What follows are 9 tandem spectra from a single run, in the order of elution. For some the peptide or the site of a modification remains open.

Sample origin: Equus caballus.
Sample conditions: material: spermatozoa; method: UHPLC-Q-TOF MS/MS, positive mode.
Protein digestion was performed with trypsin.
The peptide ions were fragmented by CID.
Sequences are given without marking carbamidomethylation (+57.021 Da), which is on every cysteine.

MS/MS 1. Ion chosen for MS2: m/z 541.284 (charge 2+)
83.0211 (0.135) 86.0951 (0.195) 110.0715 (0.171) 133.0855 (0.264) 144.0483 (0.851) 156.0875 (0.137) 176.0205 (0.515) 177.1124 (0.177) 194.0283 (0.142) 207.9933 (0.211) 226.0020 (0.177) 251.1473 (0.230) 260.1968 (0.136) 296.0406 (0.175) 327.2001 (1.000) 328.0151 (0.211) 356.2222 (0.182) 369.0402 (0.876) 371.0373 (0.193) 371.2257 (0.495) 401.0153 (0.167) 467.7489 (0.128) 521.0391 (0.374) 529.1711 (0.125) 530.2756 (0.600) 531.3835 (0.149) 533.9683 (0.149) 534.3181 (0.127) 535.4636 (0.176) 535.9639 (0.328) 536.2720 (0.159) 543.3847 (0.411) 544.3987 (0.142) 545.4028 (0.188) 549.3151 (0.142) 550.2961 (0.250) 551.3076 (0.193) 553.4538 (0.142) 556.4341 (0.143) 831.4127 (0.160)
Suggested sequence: not identified

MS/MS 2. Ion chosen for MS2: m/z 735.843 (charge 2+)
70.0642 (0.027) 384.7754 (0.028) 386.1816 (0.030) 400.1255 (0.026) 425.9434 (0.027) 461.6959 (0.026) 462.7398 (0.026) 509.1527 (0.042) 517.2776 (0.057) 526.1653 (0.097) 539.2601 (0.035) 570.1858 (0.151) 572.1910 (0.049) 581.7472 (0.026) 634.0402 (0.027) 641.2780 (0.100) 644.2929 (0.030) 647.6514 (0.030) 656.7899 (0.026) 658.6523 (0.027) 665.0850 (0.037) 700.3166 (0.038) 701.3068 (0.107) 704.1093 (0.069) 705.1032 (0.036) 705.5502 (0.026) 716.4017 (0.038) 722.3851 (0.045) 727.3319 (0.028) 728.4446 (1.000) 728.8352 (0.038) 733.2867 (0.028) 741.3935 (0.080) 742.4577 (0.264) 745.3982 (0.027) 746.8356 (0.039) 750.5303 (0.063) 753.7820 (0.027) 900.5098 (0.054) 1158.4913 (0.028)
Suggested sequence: PSKENLCSTFCK - 60%
Fragment annotation:
1158.49,y9
727.33,precursor-NH3^2+
70.06,immonium P

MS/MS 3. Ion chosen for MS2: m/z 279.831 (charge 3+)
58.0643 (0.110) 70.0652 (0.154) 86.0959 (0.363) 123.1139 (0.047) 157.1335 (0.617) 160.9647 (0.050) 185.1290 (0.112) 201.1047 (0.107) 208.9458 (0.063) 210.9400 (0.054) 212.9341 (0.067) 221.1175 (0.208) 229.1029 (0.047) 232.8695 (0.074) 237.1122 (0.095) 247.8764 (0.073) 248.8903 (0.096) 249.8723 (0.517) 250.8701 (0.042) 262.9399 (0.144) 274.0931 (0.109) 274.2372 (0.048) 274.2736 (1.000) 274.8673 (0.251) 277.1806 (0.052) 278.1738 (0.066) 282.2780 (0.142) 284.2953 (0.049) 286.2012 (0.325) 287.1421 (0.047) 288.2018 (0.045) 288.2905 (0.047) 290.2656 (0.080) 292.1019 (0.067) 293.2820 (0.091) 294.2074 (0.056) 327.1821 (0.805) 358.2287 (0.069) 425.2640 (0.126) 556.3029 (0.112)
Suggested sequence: ALPMHIR - 95%
Formula: C37H64N12O8S
Explained intensity: 35%
Protein match: Beta-lactoglobulin (LGB, P02754)
Protein positions: 158-164
Stretches of unproven order: A1-L2, I6-R7
Fragment annotation:
288.20,y2
425.26,y3
556.30,y4
327.18,y5^2+
185.13,b2
157.13,a2
70.07,immonium P
86.10,immonium L/I

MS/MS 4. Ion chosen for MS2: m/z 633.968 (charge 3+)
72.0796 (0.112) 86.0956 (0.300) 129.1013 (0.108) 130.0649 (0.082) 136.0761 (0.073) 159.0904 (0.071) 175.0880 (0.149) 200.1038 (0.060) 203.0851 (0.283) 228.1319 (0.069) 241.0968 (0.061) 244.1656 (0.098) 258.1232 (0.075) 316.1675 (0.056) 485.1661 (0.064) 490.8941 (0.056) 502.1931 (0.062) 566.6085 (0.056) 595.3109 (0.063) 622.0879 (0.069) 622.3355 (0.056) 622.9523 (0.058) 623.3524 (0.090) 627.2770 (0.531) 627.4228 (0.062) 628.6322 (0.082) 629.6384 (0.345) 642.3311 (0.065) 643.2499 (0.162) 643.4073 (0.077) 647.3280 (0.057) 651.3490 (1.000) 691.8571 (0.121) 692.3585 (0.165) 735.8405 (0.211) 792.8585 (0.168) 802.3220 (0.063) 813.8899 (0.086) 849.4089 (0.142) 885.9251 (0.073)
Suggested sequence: MAINPSKENLCSTFCK - 80%
Fragment annotation:
802.32,y6
735.84,y12^2+
792.86,y13^2+
849.41,y14^2+
566.61,y14^3+
203.09,b2
316.17,b3
129.10,y1-H2O
175.09,a2
86.10,immonium L/I

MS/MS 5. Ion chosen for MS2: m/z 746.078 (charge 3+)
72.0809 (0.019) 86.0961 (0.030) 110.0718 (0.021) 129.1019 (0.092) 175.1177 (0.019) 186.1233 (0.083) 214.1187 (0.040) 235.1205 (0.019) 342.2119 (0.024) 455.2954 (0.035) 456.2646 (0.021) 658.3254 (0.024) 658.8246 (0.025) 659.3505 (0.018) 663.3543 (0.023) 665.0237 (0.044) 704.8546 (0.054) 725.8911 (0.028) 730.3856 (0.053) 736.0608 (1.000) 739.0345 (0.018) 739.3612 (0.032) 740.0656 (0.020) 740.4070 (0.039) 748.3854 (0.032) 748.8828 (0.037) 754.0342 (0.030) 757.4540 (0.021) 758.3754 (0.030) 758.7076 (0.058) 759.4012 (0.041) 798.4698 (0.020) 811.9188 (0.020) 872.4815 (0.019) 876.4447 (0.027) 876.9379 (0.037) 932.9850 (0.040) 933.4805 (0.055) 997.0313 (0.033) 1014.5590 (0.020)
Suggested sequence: HPIKHQGLPQEVLNEN[Deamidated]LLR - 35% / HPIKHQGLPQEVLN[Deamidated]ENLLR - 35%
Fragment annotation for the first candidate:
175.12,y1
759.40,y6
872.48,y7
663.35,y11^2+
235.12,b2
456.26,b8^2+
740.07,precursor-H2O^3+
740.41,precursor-NH3^3+
72.08,immonium V
86.10,immonium L/I
110.07,immonium H

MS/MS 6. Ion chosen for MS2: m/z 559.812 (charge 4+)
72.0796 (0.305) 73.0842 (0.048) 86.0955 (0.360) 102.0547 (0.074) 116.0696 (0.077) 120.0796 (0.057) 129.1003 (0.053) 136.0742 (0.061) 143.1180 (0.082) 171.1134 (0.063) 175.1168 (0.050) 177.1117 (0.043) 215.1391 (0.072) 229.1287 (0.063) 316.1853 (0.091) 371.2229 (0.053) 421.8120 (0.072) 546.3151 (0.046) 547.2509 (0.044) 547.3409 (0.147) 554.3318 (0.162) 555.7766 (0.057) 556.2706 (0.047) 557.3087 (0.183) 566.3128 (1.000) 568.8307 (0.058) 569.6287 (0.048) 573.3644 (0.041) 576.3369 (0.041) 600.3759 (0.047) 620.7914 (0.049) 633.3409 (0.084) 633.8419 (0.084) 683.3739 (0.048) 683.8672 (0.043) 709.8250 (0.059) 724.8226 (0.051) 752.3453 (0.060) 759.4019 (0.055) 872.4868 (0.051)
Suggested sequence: HPIKHQGLPQEVLNEN[Deamidated]LLR - 30% / HPIKHQGLPQEVLN[Deamidated]ENLLR - 25%
Fragment annotation for the first candidate:
175.12,y1
759.40,y6
872.49,y7
568.83,b10^2+
633.34,b11^2+
72.08,immonium V
86.10,immonium L/I
102.05,immonium E
73.08,immonium V 13C
633.84,b11^2+ 13C

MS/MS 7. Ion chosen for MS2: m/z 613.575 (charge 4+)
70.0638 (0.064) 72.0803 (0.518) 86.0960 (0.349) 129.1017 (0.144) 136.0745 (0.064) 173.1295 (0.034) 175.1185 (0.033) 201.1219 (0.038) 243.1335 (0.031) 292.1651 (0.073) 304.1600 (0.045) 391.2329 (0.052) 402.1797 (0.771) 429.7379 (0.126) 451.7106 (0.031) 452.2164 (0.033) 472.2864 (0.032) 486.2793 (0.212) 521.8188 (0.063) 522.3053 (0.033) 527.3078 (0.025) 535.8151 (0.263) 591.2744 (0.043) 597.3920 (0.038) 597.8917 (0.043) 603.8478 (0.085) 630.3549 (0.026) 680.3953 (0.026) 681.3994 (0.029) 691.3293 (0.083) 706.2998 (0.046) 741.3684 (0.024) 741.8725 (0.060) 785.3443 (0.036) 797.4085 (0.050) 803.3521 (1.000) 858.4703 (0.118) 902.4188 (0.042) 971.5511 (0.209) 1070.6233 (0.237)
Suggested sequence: YKVPQLEIVPN[Ammonia-loss]SAEERLHSMK - 30%
Fragment annotation:
691.33,y12^2+
797.41,y14^2+
292.17,b2
391.23,b3
858.47,b7
429.74,b7^2+
971.55,b8
486.28,b8^2+
1070.62,b9
535.82,b9^2+
129.10,y1-H2O
243.13,int LE
680.40,int PQLEIV
70.06,immonium P
72.08,immonium V
86.10,immonium L/I
136.07,immonium Y

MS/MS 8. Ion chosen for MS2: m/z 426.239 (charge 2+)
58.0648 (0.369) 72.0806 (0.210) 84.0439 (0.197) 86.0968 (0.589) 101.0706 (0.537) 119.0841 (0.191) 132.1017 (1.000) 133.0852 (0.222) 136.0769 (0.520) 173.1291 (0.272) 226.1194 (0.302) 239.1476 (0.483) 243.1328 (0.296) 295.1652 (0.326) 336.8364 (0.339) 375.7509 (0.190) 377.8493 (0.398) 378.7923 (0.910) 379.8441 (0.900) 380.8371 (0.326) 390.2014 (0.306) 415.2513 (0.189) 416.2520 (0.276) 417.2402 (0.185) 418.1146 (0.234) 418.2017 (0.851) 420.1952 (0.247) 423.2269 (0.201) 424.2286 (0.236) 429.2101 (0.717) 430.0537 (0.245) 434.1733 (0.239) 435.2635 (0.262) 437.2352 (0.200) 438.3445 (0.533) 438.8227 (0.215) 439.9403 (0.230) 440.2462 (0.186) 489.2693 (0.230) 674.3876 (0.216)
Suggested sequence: FALPQYL - 40%
Fragment annotation:
132.10,y1
295.17,y2
423.23,y3
84.04,immonium Q-NH3
86.10,immonium L/I
101.07,immonium Q
136.08,immonium Y

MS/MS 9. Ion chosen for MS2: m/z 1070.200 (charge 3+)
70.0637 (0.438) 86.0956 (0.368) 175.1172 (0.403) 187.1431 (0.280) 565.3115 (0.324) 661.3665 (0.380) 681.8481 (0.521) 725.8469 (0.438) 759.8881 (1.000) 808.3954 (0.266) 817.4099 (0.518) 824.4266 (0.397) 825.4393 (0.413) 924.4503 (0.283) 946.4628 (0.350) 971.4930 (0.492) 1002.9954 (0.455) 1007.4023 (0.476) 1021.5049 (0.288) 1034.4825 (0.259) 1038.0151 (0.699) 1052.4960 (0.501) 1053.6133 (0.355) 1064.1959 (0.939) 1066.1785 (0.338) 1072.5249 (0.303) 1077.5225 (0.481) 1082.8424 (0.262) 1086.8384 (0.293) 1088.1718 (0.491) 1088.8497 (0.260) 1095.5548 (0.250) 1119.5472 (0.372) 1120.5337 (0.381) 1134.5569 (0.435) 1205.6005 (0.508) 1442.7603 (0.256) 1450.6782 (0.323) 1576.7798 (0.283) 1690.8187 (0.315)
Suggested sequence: EGIHAQQKEPMIGVN[Deamidated]QELAYFYPELFR - 80% / EGIHAQQKEPMIGVNQ[Deamidated]ELAYFYPELFR - 10%
Protein match: Alpha-S1-casein (CSN1S1, P02662)
Protein positions: 140-166
Fragment annotation for the first candidate:
175.12,y1
661.37,y5
824.43,y6
971.49,y7
1134.56,y8
1205.60,y9
1690.82,y13
1021.50,b9
681.85,b12^2+
759.89,b14^2+
817.41,b15^2+
1038.02,b19^2+
1119.55,b20^2+
808.40,b15-H2O^2+
1064.20,precursor-H2O^3+
70.06,immonium P
86.10,immonium L/I